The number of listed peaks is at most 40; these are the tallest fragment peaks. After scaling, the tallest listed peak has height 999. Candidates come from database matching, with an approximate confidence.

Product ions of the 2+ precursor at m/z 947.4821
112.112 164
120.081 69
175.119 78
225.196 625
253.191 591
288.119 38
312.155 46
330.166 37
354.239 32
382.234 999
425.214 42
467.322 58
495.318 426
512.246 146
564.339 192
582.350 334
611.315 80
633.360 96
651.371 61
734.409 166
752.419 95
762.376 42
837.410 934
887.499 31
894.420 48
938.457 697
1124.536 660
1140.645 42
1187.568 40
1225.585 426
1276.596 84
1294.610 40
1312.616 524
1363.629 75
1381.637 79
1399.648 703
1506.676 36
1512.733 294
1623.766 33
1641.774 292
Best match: [+26.0157]-LLELSSTWTPEVSSYR
Probability: 0.85
Alternative assignments: anything else (0.15)
Mass error: -1.2 ppm
Intensity explained: 92%
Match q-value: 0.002
Neutral mass: 1892.950 Da
Fragment ions: [(175.119, "y1+"), (425.214, "y3+"), (512.246, "y4+"), (611.315, "y5+"), (837.410, "y7+"), (938.457, "y8+"), (1124.536, "y9+"), (1225.585, "y10+"), (1312.616, "y11+"), (1399.648, "y12+"), (1512.733, "y13+"), (1641.774, "y14+"), (253.191, "b2+"), (382.234, "b3+"), (495.318, "b4+"), (582.350, "b5+"), (1294.610, "y11-H2O+"), (1381.637, "y12-H2O+"), (1623.766, "y14-H2O+"), (564.339, "b5-H2O+"), (651.371, "b6-H2O+"), (752.419, "b7-H2O+"), (112.112, "a1+"), (225.196, "a2+"), (354.239, "a3+"), (467.322, "a4+"), (312.155, "internal ELS-H2O"), (330.166, "internal ELS")]

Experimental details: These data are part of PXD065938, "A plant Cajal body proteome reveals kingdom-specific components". Species of origin: Nicotiana benthamiana. Protease for the digest: trypsin. Processing: isotope clusters collapsed and converted to charge 1; other peaks left as measured.